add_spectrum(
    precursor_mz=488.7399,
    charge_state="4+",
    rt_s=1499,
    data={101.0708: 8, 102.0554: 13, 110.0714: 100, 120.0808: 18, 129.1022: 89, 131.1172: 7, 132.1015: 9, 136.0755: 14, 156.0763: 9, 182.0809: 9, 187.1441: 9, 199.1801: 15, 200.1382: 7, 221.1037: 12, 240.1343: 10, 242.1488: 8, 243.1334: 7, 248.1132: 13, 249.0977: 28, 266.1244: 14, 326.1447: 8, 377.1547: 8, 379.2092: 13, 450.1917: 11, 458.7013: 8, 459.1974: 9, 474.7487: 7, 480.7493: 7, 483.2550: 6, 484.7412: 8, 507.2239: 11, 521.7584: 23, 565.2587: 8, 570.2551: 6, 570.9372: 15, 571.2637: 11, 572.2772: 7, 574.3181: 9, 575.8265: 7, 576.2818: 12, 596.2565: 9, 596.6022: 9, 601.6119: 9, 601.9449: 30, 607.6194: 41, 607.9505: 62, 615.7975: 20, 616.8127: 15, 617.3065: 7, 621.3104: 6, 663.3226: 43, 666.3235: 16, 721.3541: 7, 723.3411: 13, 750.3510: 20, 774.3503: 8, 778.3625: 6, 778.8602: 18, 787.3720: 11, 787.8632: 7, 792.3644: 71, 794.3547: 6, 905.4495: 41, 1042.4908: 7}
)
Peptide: IQHQNTSTHIESC[+57.0215]RQL
Confidence: 0.99
Next best: nothing close
PTMs: carbamidomethylation on C13
Elemental formula: C79H130N28O28S
Share of listed intensity explained: 54%
Bonds covered: 11 of 15
Protein match: Zinc finger protein 638 (ZNF638, Q14966)
Position in protein: 442-457
Organism: Homo sapiens
Residues the ladder does not order: I1-Q2, S12-Q15
What each peak is: {"101.0708": "Imm-Q", "102.0554": "Imm-E", "110.0714": "Imm-H", "132.1015": "y1", "242.1488": "b2", "243.1334": "y2-NH3", "266.1244": "int(QH)", "326.1447": "int(STH)", "379.2092": "b3", "521.7584": "y8++", "570.9372": "y14+++", "572.2772": "y9++", "607.6194": "b15+++", "607.9505": "b15+++ iso1", "615.7975": "y10++", "621.3104": "b5", "663.3226": "y5", "666.3235": "y11++", "723.3411": "y12++", "774.3503": "y6-H2O", "778.3625": "y13-H2O++", "778.8602": "y13-NH3++", "787.3720": "y13++", "792.3644": "y6", "905.4495": "y7"}

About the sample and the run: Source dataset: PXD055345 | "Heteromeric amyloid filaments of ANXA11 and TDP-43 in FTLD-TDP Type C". The sample under study is from Homo sapiens. Sample conditions: material: prefrontal cortex, sarkosyl-insoluble filament extract; clinical group: FTLD-TDP type C; extract: sarkosyl-insoluble, chymotrypsin digest; fraction: 3. The proteins had been digested by chymotrypsin. The instrument in this experiment was Q Exactive Plus; ions were fragmented by HCD.